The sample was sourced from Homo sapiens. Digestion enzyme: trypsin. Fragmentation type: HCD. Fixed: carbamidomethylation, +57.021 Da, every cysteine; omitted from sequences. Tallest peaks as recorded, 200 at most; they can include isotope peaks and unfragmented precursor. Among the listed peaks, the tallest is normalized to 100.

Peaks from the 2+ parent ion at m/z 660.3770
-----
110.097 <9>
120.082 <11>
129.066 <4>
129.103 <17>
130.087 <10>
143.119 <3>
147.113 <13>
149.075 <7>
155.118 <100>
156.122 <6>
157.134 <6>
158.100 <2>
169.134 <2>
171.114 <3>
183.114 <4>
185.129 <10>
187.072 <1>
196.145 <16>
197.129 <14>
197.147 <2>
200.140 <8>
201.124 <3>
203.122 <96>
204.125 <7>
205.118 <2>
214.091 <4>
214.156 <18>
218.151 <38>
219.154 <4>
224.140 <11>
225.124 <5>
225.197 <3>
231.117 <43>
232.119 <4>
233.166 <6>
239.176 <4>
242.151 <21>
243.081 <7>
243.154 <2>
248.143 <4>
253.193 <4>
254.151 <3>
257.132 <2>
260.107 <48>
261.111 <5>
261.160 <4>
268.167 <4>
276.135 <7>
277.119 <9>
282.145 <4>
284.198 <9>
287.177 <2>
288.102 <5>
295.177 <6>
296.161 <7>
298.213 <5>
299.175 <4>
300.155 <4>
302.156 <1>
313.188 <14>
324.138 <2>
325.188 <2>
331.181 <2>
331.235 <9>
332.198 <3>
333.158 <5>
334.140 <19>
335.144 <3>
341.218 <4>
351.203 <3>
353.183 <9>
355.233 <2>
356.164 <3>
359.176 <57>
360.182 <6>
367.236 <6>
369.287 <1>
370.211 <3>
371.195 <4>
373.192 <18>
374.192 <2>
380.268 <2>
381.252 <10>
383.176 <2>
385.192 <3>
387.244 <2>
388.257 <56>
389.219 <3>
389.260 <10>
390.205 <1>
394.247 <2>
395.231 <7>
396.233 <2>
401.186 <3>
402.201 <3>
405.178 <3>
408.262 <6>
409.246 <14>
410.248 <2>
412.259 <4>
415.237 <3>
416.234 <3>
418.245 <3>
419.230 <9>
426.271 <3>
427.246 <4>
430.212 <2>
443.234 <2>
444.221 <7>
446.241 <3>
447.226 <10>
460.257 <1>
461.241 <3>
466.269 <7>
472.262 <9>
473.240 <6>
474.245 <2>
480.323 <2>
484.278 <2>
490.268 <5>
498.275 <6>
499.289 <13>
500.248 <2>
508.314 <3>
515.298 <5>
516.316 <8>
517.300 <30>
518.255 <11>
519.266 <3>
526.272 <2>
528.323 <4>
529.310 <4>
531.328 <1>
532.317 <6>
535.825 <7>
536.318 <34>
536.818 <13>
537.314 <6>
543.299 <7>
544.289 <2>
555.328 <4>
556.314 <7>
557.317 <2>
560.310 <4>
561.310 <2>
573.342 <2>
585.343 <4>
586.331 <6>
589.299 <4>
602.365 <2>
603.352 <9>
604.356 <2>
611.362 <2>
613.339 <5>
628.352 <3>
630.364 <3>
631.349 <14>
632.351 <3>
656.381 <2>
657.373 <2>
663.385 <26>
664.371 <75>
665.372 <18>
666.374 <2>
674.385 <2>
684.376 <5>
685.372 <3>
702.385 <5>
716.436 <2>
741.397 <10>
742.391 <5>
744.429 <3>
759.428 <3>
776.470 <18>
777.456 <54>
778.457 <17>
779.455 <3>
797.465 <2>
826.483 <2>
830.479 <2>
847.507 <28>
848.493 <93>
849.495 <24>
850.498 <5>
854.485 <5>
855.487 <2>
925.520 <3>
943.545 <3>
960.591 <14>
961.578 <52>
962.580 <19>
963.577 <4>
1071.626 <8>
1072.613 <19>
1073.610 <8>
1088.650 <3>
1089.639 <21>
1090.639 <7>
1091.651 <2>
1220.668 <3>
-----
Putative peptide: VMQLALFQ[Deamidated]GIAK
P(correct): 99%
Competing matches: none
Formula: C61H102N14O16S
Calculated monoisotopic mass: 1318.7319 Da
Species: Homo sapiens
Interpreted peaks:
120.082	immonium F
129.103	y1-H2O
130.087	y1-NH3
143.119	internal-GI-CO
147.113	y1
157.134	internal-LA-CO
171.114	internal-GI
185.129	internal-LA
187.072	internal-Q[Deamidated]G
200.140	y2-H2O
201.124	y2-NH3
203.122	a2
204.125	a2 isotope
214.156	internal-QL-CO
218.151	y2
219.154	y2 isotope
231.117	b2
232.119	b2 isotope
233.166	internal-LF-CO
242.151	internal-QL
243.154	internal-QL isotope
260.107	internal-MQ
261.111	internal-MQ isotope
261.160	internal-LF
277.119	internal-FQ[Deamidated]
298.213	internal-LAL
300.155	internal-Q[Deamidated]GI
313.188	internal-QLA
331.181	a3
331.235	y3
332.198	internal-ALF
334.140	internal-FQ[Deamidated]G
335.144	internal-FQ[Deamidated]G isotope
359.176	b3
360.182	b3 isotope
371.195	internal-Q[Deamidated]GIA
373.192	internal-MQL
374.192	internal-MQL isotope
388.257	y4
389.260	y4 isotope
390.205	internal-LFQ[Deamidated]
416.234	y8-NH3^2+
426.271	internal-QLAL
447.226	internal-LFQ[Deamidated]G
461.241	internal-ALFQ[Deamidated]
472.262	b4
517.300	y5
526.272	b5-NH3
543.299	b5
656.381	b6
664.371	y6
665.372	y6 isotope
666.374	y6 2nd isotope
777.456	y7
778.457	y7 isotope
779.455	y7 2nd isotope
848.493	y8
849.495	y8 isotope
850.498	y8 2nd isotope
961.578	y9
962.580	y9 isotope
963.577	y9 2nd isotope
1072.613	y10-NH3
1073.610	y10-NH3 isotope
1089.639	y10
1090.639	y10 isotope
1091.651	y10 2nd isotope
1220.668	y11